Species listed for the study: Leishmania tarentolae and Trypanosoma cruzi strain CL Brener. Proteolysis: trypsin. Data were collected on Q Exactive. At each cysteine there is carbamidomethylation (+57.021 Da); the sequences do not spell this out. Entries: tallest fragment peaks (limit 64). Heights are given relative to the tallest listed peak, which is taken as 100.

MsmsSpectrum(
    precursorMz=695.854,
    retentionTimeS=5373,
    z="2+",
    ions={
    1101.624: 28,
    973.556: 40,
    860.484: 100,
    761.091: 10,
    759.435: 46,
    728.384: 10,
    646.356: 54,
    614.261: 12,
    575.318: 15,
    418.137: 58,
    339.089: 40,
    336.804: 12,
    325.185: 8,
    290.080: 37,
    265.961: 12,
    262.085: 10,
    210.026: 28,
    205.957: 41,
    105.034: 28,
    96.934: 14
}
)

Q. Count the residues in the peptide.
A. It contains 12 residues.

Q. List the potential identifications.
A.
#1 CEQLTIAGTEIR (99%)

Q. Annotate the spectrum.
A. y5 575.318 | y6 646.356 | y7 759.435 | y8 860.484 | y9 973.556 | y10 1101.624 | b2 290.080 | b3 418.137 | b5-H2O 614.261 | a2 262.085